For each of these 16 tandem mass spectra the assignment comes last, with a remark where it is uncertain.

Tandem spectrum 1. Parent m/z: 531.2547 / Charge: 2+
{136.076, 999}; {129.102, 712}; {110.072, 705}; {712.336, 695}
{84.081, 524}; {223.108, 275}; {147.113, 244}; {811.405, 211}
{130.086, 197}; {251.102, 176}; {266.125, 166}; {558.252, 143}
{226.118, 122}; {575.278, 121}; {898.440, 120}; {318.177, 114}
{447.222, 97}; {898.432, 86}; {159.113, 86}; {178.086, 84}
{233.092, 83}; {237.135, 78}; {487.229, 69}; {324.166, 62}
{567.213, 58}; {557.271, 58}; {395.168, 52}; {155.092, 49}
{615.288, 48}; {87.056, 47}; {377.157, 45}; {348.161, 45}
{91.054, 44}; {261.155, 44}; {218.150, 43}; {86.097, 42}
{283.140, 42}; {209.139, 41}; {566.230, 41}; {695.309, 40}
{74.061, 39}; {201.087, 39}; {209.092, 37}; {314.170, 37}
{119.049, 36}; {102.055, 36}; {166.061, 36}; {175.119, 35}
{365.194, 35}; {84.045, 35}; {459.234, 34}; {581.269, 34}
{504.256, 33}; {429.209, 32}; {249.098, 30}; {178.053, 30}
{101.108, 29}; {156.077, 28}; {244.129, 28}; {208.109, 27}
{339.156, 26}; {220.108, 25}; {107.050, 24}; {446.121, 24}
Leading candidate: YSVHQEGNK (prob. 0.99)
Fragment assignments: E-H2O immonium at 84.045, K-NH3 immonium at 84.081, N immonium at 87.056, K immonium at 101.108, E immonium at 102.055, H immonium at 110.072, y1-H2O+ at 129.102, y1-NH3+ at 130.086, Y immonium at 136.076, y1+ at 147.113, int. VH-CO at 209.139, a2+ at 223.108, b2-H2O+ at 233.092, int. VH at 237.135, y2-NH3+ at 244.129, b2+ at 251.102, y2+ at 261.155, int. HQ at 266.125, y3+ at 318.177, int. SVH at 324.166, y6-NH3++ at 348.161, int. VHQ at 365.194, int. HQE-H2O at 377.157, int. HQE at 395.168, y4-H2O+ at 429.209, y4+ at 447.222, a4+ at 459.234, b4+ at 487.229, y5-H2O+ at 557.271, y5-NH3+ at 558.252, y5+ at 575.278, b5+ at 615.288, y6-NH3+ at 695.309, y6+ at 712.336, y7+ at 811.405, y8+ at 898.440

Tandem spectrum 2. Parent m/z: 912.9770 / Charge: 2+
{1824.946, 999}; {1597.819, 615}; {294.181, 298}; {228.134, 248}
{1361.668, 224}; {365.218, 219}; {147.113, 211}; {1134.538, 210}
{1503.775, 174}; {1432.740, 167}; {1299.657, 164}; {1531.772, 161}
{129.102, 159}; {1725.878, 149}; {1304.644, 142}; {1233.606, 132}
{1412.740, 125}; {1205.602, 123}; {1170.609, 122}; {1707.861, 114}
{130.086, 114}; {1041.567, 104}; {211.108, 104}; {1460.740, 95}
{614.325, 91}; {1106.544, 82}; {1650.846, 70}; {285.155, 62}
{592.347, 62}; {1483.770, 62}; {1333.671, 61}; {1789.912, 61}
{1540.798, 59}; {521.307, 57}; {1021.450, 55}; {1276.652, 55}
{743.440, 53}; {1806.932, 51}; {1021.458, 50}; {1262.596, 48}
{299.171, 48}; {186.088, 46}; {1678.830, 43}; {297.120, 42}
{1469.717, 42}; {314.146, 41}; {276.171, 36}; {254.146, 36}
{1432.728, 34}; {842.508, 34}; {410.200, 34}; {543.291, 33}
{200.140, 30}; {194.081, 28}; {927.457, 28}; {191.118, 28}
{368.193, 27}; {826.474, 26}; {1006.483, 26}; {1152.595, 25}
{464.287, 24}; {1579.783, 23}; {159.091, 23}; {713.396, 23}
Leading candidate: VQGGALEESQLVAGVAFK + a sodium ion in place of a proton (+21.982 Da) (site open) (prob. 0.90)
Fragment assignments: y1-H2O+ at 129.102, y1-NH3+ at 130.086, y1+ at 147.113, int. QG at 186.088, a2+ at 200.140, b2-NH3+ at 211.108, b2+ at 228.134, y2-H2O+ at 276.171, b3+ at 285.155, y2+ at 294.181, int. GGAL at 299.171, int. QGGA at 314.146, y3+ at 365.218, y4+ at 464.287, y5+ at 521.307, y6+ at 592.347, b10+ at 1021.458, a11+ at 1106.544, b11+ at 1134.538, y11-H2O+ at 1152.595, y11+ at 1170.609, b12+ at 1233.606, a13+ at 1276.652, y12+ at 1299.657, b13+ at 1304.644, a14+ at 1333.671, b14+ at 1361.668, y13+ at 1412.740, a15+ at 1432.740, b15+ at 1460.740, y14+ at 1483.770, a16+ at 1503.775, b16+ at 1531.772, y15+ at 1540.798, y16+ at 1597.819, a17+ at 1650.846, b17+ at 1678.830, y17-H2O+ at 1707.861, y17+ at 1725.878, p+ at 1824.946

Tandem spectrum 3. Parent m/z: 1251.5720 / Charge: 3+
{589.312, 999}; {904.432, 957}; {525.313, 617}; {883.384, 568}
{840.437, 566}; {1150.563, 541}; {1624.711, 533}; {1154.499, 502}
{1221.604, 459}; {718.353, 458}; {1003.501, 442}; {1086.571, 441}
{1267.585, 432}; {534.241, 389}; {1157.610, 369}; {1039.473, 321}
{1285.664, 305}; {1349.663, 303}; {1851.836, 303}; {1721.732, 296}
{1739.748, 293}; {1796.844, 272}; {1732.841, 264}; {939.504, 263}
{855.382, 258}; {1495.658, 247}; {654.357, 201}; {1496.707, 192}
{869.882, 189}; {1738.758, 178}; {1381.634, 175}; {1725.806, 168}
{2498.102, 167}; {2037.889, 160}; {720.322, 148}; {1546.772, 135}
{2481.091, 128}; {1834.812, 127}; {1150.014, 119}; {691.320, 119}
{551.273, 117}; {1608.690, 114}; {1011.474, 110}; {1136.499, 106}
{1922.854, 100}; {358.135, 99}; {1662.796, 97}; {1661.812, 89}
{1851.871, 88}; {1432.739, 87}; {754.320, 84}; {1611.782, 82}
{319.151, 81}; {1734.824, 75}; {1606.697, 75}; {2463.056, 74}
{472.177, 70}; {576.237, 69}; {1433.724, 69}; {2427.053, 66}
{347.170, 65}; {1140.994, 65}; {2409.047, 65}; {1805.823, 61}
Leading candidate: HAQGGM[Carbamidomethyl]WYGVDINNENIADNFQAFVWEPAM[Oxidation]VR (prob. 0.10); or HAQGGMWYGVD[Carbamidomethyl]INNENIADNFQAFVWEPAM[Oxidation]VR (prob. 0.10); or HAQGGMWYGVDINNE[Carbamidomethyl]NIADNFQAFVWEPAM[Oxidation]VR (prob. 0.05); or none of these (prob. 0.75)
Too few site-determining ions to place the modification firmly.
Fragment assignments (best match): b3-H2O+ at 319.151, int. FQA at 347.170, int. NNE at 358.135, int. NNEN at 472.177, y5-CH4SO+ at 525.313, y5+ at 589.312, y6-CH4SO+ at 654.357, y6+ at 718.353, y7-CH4SO+ at 840.437, y7+ at 904.432, y8-CH4SO+ at 939.504, y8+ at 1003.501, y9-CH4SO+ at 1086.571, y9+ at 1150.563, y10-CH4SO+ at 1157.610, y10+ at 1221.604, y11-CH4SO+ at 1285.664, y11+ at 1349.663, y12-CH4SO+ at 1432.739, y13-CH4SO+ at 1546.772, y14-CH4SO+ at 1661.812, y14+ at 1725.806, y15-CH4SO+ at 1732.841, y15+ at 1796.844

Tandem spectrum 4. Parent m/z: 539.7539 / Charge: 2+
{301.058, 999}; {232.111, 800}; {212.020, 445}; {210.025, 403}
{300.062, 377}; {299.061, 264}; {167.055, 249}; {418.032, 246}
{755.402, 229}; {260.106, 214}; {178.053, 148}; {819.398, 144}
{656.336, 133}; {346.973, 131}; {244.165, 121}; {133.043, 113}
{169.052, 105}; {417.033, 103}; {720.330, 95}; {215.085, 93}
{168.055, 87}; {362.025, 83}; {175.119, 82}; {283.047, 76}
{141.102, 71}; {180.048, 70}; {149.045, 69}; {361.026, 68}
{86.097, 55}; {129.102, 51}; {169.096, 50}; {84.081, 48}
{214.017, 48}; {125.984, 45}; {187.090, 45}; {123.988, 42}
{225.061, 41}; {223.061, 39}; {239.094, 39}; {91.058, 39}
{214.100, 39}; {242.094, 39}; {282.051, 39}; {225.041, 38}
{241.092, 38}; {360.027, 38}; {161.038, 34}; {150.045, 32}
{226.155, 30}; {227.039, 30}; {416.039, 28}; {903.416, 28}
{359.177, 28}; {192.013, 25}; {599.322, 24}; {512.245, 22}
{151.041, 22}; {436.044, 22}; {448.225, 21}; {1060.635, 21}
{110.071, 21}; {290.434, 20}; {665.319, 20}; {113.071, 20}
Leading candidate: C[Carbamidomethyl]VVGSQGM[Oxidation]PK (prob. 0.45); or none of these (prob. 0.55)
Fragment assignments: K-NH3 immonium at 84.081, y1-H2O+ at 129.102, a1+ at 133.043, y2-H2O+ at 226.155, a2+ at 232.111, b2-H2O+ at 242.094, y2+ at 244.165, b2+ at 260.106, b3+ at 359.177, y4+ at 448.225, y7-CH4SO+ at 656.336, y7+ at 720.330, y8-CH4SO+ at 755.402, y8+ at 819.398

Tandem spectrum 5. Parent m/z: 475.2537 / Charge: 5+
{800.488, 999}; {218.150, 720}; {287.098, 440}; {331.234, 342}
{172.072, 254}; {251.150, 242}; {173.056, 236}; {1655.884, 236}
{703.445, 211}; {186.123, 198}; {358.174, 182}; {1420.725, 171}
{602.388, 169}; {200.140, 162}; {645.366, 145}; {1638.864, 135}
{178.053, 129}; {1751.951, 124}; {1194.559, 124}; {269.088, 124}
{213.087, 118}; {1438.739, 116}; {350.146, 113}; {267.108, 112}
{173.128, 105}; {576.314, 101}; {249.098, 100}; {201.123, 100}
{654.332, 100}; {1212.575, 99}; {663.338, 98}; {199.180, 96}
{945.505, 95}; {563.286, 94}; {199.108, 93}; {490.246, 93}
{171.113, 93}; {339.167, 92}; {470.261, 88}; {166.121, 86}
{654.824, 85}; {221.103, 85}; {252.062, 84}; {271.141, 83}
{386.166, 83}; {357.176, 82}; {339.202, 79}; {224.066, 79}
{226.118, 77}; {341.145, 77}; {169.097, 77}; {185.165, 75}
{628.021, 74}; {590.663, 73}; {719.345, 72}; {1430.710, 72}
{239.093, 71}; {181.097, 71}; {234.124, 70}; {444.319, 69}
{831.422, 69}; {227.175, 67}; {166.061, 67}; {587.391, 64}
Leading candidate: DGNVLLH[Carbamidomethyl]EMQIQHPTASLIAK (prob. 0.25); or DGNVLLH[Carbamidomethyl]EMQIQHPTASIIAK (prob. 0.25); or DGNVLLHE[Carbamidomethyl]MQIQHPTASLIAK (prob. 0.15); or DGNVLLHEM[Carbamidomethyl]QIQHPTASLIAK (prob. 0.10); or none of these (prob. 0.25)
Fragment assignments (best match): y3++ at 166.121, int. PT-CO at 171.113, int. GN at 172.072, b2+ at 173.056, int. PT-H2O at 181.097, int. PT at 199.108, int. LL-CO at 199.180, y2-H2O+ at 200.140, y2-NH3+ at 201.123, y2+ at 218.150, int. LL at 227.175, b3-H2O+ at 269.088, int. GNV at 271.141, b3+ at 287.098, y3+ at 331.234, int. PTAS at 357.176, a4+ at 358.174, b4+ at 386.166, y4+ at 444.319, int. PTASL at 470.261, y6+ at 602.388, y12-NH3++ at 645.366, y8+ at 800.488, b10+ at 1194.559

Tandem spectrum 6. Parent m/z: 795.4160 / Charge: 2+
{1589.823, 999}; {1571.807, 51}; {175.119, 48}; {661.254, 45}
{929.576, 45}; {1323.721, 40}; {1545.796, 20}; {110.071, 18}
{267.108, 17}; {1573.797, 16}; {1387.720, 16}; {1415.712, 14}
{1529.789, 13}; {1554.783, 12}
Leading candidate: HEKEDGAISTIVLR + a sodium ion in place of a proton (+21.982 Da) (site open) (prob. 0.40); or none of these (prob. 0.60)
Fragment assignments: H immonium at 110.071, y1+ at 175.119, b2+ at 267.108, b5+ at 661.254, y9+ at 929.576, y12+ at 1323.721, a13+ at 1387.720, b13+ at 1415.712, p+ at 1589.823

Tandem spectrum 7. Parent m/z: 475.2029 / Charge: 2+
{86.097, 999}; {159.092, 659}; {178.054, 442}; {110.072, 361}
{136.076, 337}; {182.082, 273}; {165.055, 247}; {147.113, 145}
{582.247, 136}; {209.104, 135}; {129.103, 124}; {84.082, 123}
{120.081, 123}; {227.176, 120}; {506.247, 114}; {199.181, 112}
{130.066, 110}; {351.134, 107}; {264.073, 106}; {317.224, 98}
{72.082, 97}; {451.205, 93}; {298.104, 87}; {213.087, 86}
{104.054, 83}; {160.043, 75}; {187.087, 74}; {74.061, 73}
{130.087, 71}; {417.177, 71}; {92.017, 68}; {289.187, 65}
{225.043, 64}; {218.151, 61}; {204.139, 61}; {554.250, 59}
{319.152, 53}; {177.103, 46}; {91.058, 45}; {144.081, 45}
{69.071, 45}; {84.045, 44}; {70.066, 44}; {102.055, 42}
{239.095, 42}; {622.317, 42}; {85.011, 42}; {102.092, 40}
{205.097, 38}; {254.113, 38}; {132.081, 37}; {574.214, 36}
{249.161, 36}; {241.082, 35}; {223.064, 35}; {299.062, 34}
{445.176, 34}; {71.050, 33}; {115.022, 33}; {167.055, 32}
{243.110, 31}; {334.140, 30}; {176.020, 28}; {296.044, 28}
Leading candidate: HAQGGMWY (prob. 0.55); or none of these (prob. 0.45)
Fragment assignments: Q-NH3 immonium at 84.045, M immonium at 104.054, H immonium at 110.072, Y immonium at 136.076, W immonium at 159.092, y1+ at 182.082, b2+ at 209.104, int. QGG at 243.110, b3-H2O+ at 319.152, b5+ at 451.205, a6+ at 554.250, b6+ at 582.247

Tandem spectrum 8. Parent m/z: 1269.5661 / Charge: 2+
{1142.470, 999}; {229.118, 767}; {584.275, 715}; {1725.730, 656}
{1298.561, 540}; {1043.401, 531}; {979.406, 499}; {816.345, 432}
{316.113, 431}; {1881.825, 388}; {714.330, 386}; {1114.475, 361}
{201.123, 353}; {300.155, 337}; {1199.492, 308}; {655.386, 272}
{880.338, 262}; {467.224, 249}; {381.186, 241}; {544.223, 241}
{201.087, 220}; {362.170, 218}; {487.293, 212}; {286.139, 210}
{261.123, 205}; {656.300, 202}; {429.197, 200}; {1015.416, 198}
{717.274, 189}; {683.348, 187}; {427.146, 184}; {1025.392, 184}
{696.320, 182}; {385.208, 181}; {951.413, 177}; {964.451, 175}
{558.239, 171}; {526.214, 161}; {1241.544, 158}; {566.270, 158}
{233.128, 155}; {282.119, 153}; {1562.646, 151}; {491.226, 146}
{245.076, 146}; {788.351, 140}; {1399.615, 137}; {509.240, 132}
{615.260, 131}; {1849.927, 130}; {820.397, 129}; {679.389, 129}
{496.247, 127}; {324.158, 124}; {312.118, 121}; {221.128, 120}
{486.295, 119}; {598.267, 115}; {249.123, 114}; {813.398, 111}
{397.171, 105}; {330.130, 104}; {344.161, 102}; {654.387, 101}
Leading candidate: VEAEDLGVYYC[Carbamidomethyl]FQGSHVPYTFG (prob. 0.99)
Fragment assignments: a2+ at 201.123, b2+ at 229.118, int. GSH at 282.119, int. DLG at 286.139, b3+ at 300.155, int. EAE-H2O at 312.118, int. AED at 316.113, y3+ at 324.158, int. EAE at 330.130, int. PYT-H2O at 344.161, int. PYT at 362.170, int. GSHV at 381.186, int. DLGV at 385.208, b4+ at 429.197, int. PYTF at 509.240, b5-H2O+ at 526.214, b5+ at 544.223, y5+ at 584.275, b7-H2O+ at 696.320, b7+ at 714.330, b8+ at 813.398, y7+ at 820.397, y9+ at 964.451, y12+ at 1399.615, y14+ at 1725.730, y16+ at 1881.825

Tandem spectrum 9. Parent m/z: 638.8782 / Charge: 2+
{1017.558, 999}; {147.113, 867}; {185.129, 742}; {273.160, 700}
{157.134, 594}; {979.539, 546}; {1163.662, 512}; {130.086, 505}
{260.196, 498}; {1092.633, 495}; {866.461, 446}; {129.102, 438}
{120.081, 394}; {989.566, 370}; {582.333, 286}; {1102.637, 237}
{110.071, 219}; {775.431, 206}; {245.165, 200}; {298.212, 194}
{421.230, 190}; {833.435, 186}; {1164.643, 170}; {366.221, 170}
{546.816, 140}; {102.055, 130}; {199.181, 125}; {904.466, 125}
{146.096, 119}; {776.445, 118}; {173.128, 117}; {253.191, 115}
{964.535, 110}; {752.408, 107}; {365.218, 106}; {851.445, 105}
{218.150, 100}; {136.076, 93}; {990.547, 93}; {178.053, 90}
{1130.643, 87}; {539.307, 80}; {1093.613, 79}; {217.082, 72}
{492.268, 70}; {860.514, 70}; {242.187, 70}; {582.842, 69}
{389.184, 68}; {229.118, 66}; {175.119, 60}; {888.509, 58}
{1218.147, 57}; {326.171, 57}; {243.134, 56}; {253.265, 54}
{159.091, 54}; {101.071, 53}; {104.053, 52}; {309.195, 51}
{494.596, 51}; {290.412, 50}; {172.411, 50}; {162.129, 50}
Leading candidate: IALLNVELELK and a sodium ion in place of a proton (+21.982 Da), position not fixed by the fragments (prob. 0.90)
Fragment assignments: E immonium at 102.055, y1-H2O+ at 129.102, y1-NH3+ at 130.086, y1+ at 147.113, a2+ at 157.134, b2+ at 185.129, y2-H2O+ at 242.187, int. LE at 243.134, y2+ at 260.196, b3+ at 298.212, y9++ at 546.816, y10++ at 582.333, y6+ at 752.408, b7+ at 775.431, a8+ at 860.514, y7+ at 866.461, b8+ at 888.509, y8+ at 979.539, a9+ at 989.566, b9+ at 1017.558, y9+ at 1092.633, b10+ at 1130.643, y10+ at 1163.662

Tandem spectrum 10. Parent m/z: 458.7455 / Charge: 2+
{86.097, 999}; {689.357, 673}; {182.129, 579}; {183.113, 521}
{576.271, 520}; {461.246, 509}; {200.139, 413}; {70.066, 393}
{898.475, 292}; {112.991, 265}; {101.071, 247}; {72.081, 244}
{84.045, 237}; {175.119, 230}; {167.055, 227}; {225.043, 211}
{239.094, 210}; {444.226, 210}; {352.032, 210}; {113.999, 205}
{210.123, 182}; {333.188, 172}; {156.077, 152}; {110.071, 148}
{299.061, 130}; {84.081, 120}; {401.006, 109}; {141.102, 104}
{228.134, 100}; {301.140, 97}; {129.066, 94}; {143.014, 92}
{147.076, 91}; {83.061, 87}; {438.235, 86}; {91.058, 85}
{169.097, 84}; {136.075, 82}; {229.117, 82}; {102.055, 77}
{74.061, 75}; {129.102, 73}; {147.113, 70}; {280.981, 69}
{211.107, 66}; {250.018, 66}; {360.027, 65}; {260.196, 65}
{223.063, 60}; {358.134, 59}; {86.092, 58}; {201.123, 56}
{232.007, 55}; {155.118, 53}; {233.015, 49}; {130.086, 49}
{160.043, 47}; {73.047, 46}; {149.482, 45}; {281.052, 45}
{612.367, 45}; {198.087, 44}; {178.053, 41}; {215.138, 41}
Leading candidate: QVLDQSAR (prob. 0.99)
Fragment assignments: V immonium at 72.081, Q-NH3 immonium at 84.045, L/I immonium at 86.097, a1+ at 101.071, y1+ at 175.119, a2+ at 200.139, int. LD-CO at 201.123, b2-H2O+ at 210.123, b2-NH3+ at 211.107, b2+ at 228.134, int. LD at 229.117, y3+ at 333.188, b4-H2O+ at 438.235, y4+ at 461.246, y5+ at 576.271, y6+ at 689.357

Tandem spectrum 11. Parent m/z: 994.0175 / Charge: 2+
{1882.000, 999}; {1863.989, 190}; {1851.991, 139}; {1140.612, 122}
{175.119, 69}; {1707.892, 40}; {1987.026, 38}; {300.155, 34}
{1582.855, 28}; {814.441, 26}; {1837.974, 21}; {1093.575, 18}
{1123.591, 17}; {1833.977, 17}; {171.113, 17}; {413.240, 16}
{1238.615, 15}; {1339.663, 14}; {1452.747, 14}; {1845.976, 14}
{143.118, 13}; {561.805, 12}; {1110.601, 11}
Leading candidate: GLEILTD[Carbamidomethyl]MSRPVQLSDR (prob. 0.20); or GLEILTDM[Carbamidomethyl]SRPVQLSDR (prob. 0.15); or none of these (prob. 0.65)
Too few site-determining ions to place the modification firmly.
Fragment assignments (best match): a2+ at 143.118, b2+ at 171.113, y1+ at 175.119, b3+ at 300.155, b4+ at 413.240, y7+ at 814.441, p+ at 1987.026

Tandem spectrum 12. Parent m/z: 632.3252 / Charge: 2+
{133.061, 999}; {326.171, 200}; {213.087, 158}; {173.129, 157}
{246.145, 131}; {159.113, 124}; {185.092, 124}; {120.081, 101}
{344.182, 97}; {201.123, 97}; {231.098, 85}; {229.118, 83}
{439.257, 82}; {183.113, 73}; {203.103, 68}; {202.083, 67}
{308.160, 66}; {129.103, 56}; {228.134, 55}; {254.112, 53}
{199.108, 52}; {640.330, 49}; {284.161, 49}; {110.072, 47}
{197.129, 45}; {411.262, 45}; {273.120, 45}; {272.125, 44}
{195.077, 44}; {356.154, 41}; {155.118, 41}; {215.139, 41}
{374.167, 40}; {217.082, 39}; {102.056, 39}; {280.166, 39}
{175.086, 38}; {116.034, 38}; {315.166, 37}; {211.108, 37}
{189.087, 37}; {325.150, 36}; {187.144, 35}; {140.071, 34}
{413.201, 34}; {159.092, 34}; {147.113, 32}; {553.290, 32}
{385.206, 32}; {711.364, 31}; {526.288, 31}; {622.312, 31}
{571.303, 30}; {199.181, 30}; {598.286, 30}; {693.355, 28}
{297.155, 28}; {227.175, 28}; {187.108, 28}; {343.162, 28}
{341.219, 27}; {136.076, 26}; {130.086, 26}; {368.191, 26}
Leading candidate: ETLLNSATTSLN (prob. 0.85); or none of these (prob. 0.15)
Fragment assignments: a1+ at 102.056, y1-NH3+ at 116.034, y1+ at 133.061, int. SL-CO at 173.129, int. SL-H2O at 183.113, int. TL-CO at 187.144, int. TS at 189.087, int. TL-H2O at 197.129, int. LL-CO at 199.181, int. SL at 201.123, int. NS at 202.083, a2+ at 203.103, b2-H2O+ at 213.087, int. TL at 215.139, int. LL at 227.175, y2-H2O+ at 228.134, y2-NH3+ at 229.118, b2+ at 231.098, y2+ at 246.145, int. NSA at 273.120, y3-H2O+ at 315.166, b3-H2O+ at 326.171, int. LLN at 341.219, b3+ at 344.182, int. NSAT at 374.167, b4-H2O+ at 439.257, b5+ at 571.303, b6-H2O+ at 640.330, b7-H2O+ at 711.364

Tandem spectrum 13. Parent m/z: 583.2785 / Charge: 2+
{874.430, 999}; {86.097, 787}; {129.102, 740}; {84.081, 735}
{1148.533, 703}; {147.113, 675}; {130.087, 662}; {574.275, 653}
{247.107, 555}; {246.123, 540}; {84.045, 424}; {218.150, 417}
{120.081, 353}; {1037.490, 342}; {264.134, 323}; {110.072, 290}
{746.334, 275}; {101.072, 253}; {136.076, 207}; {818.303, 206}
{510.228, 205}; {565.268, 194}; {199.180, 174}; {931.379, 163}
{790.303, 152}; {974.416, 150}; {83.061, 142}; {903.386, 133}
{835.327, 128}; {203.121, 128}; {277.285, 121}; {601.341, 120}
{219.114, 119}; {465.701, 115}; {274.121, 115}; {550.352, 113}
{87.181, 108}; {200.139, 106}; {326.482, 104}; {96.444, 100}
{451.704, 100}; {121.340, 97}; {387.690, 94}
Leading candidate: QYGSETFLAK and a sodium ion in place of a proton (+21.982 Da), position not fixed by the fragments (prob. 0.90)
Fragment assignments: Q-NH3 immonium at 84.045, K-NH3 immonium at 84.081, L/I immonium at 86.097, a1+ at 101.072, F immonium at 120.081, y1-H2O+ at 129.102, y1-NH3+ at 130.087, Y immonium at 136.076, y1+ at 147.113, y2-H2O+ at 200.139, y2+ at 218.150, a2+ at 264.134, b2-H2O+ at 274.121, p-H2O++ at 574.275, b7-NH3+ at 818.303, b7+ at 835.327, y8+ at 874.430, b8-NH3+ at 931.379, y9+ at 1037.490

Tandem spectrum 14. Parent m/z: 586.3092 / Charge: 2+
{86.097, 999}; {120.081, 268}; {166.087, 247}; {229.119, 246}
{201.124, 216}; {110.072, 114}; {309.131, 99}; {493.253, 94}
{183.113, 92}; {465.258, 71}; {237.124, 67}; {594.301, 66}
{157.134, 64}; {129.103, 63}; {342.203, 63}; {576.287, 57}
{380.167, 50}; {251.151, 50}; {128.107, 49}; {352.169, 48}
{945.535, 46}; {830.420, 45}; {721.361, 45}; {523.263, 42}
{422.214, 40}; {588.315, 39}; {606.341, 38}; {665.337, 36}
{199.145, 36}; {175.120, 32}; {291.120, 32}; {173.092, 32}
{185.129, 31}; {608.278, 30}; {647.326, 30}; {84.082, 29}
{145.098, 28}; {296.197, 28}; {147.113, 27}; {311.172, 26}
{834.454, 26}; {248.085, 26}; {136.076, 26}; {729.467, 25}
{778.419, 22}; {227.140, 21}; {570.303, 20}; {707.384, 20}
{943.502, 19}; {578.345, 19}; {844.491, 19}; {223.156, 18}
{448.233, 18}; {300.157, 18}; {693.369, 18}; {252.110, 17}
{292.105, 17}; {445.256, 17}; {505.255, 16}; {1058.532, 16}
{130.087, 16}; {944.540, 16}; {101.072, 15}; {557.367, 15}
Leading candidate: LDLAGNHLTAF (prob. 0.99)
Fragment assignments: L/I immonium at 86.097, H immonium at 110.072, F immonium at 120.081, int. TA-CO at 145.098, int. LA-CO at 157.134, y1+ at 166.087, int. TA at 173.092, int. LA at 185.129, a2+ at 201.124, int. HL-CO at 223.156, b2+ at 229.119, y2+ at 237.124, int. HL at 251.151, int. NH at 252.110, int. DLA at 300.157, int. GNH at 309.131, b3+ at 342.203, int. AGNH at 380.167, int. GNHL at 422.214, y5-H2O+ at 570.303, y5+ at 588.315, a7+ at 693.369, b7+ at 721.361, y8+ at 830.420, b8+ at 834.454, y9+ at 943.502, y10+ at 1058.532

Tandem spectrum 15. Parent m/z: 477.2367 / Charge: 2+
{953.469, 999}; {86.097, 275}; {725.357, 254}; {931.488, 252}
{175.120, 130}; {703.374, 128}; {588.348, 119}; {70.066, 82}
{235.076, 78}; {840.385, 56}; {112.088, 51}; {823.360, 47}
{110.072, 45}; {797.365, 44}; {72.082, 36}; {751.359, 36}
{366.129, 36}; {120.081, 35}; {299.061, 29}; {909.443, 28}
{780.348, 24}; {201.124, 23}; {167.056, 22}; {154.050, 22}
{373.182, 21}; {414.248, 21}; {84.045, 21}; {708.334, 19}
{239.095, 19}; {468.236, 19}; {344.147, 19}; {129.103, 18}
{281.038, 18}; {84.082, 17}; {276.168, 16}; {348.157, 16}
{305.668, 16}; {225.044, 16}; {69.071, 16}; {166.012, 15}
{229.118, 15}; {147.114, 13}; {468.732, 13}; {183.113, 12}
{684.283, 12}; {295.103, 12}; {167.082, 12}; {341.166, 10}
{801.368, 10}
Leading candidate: IDDVVNTR and a sodium ion in place of a proton (+21.982 Da), position not fixed by the fragments (prob. 0.90)
Fragment assignments: V immonium at 72.082, L/I immonium at 86.097, R-NH3 immonium at 112.088, y1+ at 175.120, a2+ at 201.124, b2+ at 229.118, y2+ at 276.168, b3+ at 366.129, y3-NH3+ at 373.182, p-H2O++ at 468.236, y5+ at 588.348, y6-NH3+ at 708.334, y6+ at 725.357, y7-NH3+ at 823.360, y7+ at 840.385, p+ at 953.469

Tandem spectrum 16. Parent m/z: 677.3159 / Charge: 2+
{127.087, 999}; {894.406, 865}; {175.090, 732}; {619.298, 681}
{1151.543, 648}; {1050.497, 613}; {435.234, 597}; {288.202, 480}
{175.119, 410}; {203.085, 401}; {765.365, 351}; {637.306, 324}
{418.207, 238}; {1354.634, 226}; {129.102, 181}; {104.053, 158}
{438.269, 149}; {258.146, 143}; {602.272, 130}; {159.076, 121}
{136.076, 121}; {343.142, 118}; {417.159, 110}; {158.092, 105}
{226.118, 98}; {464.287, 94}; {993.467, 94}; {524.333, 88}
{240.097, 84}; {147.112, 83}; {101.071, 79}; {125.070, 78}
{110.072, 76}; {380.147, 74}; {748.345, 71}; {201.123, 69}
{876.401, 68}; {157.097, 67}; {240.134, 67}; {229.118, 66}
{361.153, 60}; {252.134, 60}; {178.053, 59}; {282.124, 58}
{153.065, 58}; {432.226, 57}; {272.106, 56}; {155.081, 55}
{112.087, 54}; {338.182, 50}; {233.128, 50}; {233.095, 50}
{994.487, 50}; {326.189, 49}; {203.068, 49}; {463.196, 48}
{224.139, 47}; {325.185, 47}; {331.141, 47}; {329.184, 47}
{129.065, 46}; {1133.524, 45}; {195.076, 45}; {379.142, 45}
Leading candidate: AMTGVEQW[Oxidation]PYR (prob. 0.75); or none of these (prob. 0.25)
Fragment assignments: Q immonium at 101.071, M immonium at 104.053, R-NH3 immonium at 112.087, int. GV-CO at 129.102, Y immonium at 136.076, int. GV at 157.097, y1-NH3+ at 158.092, int. TG at 159.076, a2+ at 175.090, y1+ at 175.119, int. VE-CO at 201.123, b2+ at 203.085, int. VE at 229.118, int. MT at 233.095, int. TGV-H2O at 240.134, int. TGV at 258.146, int. QW[Oxidation] at 331.141, y2+ at 338.182, b4-H2O+ at 343.142, b4+ at 361.153, y3-NH3+ at 418.207, y3+ at 435.234, int. W[Oxidation]PY at 463.196, y4-H2O+ at 619.298, y4+ at 637.306, y5-NH3+ at 748.345, y5+ at 765.365, y6-H2O+ at 876.401, y6+ at 894.406, y7+ at 993.467, y8+ at 1050.497, y9-H2O+ at 1133.524, y9+ at 1151.543

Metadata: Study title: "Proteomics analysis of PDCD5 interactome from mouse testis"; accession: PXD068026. The sample originates from Mus musculus. The study identifies proteins that interact with PDCD5 in mouse testis. PDCD5 was immunoprecipitated from wild type mouse testis and the co-purified proteins were identified by LC-MS/MS. enzyme=trypsin. Instrument = Q Exactive Plus. The peak lists were processed by MaxQuant, which moves fragments of known charge to their 1+ m/z.